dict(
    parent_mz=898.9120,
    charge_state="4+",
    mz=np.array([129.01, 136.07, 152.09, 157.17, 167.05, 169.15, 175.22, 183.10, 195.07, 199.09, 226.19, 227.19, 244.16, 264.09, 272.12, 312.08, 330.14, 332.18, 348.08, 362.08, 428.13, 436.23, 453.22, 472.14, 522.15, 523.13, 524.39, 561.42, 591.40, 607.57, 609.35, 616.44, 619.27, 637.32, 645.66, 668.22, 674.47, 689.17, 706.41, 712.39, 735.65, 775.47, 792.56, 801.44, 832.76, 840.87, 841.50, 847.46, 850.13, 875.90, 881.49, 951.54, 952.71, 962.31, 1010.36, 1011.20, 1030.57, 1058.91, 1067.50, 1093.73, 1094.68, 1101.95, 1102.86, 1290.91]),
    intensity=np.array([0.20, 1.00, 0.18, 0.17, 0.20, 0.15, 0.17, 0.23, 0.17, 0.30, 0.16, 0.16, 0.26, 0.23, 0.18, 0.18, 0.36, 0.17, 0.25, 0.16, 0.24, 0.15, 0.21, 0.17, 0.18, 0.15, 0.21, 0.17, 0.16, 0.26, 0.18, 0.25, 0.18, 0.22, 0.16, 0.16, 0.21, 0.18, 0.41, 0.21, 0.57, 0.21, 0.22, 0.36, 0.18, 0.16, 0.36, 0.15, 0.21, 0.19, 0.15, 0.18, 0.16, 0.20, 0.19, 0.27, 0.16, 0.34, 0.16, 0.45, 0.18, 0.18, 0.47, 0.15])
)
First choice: TPS[Phospho]PPEEPS[Phospho]PLPSPTAS[Phospho]PNHTLAPASPAPVRPR (uncertain, 40%); alternatively TPSPPEEPS[Phospho]PLPS[Phospho]PTAS[Phospho]PNHTLAPASPAPVRPR (outside chance, 25%); alternatively TPS[Phospho]PPEEPSPLPS[Phospho]PTAS[Phospho]PNHTLAPASPAPVRPR (outside chance, 20%)
Source protein: Amphiphysin (Amph, Q7TQF7) | Organism: Mus musculus
Ions assigned (top candidate):
- 175.22: y1
- 272.12: y2
- 428.13: y3
- 792.56: y7
- 524.39: y10++
- 616.44: y12++
- 840.87: y16++
- 1058.91: y20++
- 706.41: y20+++
- 1102.86: y21++
- 199.09: b2
- 689.17: b6
- 157.17: y1-H2O
- 775.47: y7-NH3
- 1030.57: y10-NH3
- 1093.73: y21-H2O++
- 1290.91: y25-H3PO4++
- 591.40: b6-H3PO4
- 348.08: b3-H2O or y6++
- 735.65: y21+++ or y14++
- 1010.36: y19++ or y20-H3PO4++

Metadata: The sample is from Mus musculus. The experiment used Orbitrap Fusion Lumos as its mass spectrometer. Fragment m/z values are accurate only to about 0.5.